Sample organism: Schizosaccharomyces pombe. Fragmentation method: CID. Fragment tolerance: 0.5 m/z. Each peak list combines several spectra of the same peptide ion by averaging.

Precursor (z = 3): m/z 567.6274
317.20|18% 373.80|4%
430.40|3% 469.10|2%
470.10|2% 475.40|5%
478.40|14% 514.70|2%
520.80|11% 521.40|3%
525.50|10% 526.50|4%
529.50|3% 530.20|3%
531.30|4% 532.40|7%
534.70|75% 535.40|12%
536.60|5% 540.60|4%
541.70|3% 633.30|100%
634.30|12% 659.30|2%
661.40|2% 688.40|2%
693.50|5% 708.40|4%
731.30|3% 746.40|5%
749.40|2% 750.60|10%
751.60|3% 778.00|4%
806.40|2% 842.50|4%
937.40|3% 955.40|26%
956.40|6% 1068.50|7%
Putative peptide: EIHVYAELLPC[+57.0215]TQK
Chance of being right: 0.99
Other candidates: none close
Theoretical neutral mass: 1699.8603 Da; Explained intensity: 70%; Residues the ladder does not order: E1-H3, V4-Y5, A6-E7, P10-K14
Assignments: 633.30 = y5; 317.20 = y5^2; 746.40 = y6; 373.80 = y6^2; 430.40 = y7^2; 530.20 = y9^2; 661.40 = y11^2; 842.50 = b7; 955.40 = b8; 478.40 = b8^2; 1068.50 = b9; 534.70 = b9^2; 634.30 = y5 iso1; 956.40 = b8 iso1